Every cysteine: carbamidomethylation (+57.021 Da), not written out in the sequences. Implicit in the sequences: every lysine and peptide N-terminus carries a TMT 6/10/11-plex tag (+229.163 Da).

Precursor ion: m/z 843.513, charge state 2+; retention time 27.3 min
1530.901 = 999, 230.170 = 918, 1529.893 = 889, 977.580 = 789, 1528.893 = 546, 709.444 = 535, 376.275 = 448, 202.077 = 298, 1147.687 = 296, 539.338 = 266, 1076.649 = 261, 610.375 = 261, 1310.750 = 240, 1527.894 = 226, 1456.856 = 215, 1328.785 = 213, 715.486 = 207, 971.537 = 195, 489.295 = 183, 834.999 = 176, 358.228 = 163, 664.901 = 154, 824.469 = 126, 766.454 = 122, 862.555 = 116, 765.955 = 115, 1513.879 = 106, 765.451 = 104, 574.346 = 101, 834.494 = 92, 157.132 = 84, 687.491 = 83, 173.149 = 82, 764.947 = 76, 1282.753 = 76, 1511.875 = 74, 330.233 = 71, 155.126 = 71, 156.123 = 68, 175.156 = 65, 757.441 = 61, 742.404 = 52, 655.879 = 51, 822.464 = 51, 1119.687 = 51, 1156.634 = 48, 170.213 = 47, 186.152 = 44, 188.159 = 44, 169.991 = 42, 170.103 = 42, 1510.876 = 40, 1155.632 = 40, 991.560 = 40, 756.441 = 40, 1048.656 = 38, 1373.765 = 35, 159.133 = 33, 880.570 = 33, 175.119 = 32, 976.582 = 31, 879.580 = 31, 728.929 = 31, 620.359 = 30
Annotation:
intact tag	230.170
a1	330.233
b1	358.228
y1	376.275
b4++	489.295
y2	539.338
b6++	574.346
y3	610.375
internal-KFD	620.359
b7++	655.879
y7++	664.901
a2	687.491
y4	709.444
b2	715.486
y5	824.469
parent-NH3++	834.999
b3	862.555
y6	971.537
b4	977.580
a5	1048.656
b5	1076.649
a6	1119.687
b6	1147.687
a7	1282.753
b7	1310.750
y7	1328.785
Possible identities:
- QKFDVAYK | 0.99
Modified residues: only the fixed ones
Molecular formula: C71[13C]12H131N14[15N]3O19
Bond coverage: 7 of 7
Observed mass: 1685.011 Da
Order not shown by the fragments: none

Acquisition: Sample origin: Chryseobacterium sp. P567. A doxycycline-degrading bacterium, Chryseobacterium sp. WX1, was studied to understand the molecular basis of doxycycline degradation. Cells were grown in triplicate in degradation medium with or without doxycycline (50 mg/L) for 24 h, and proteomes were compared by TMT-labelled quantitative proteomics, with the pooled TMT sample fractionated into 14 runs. Experimental condition: strain: WX1; material: cells; time: 24 h; medium: doxycycline degradation medium. For digestion, trypsin was used. Fragmentation: HCD; instrument: Orbitrap Exploris 480.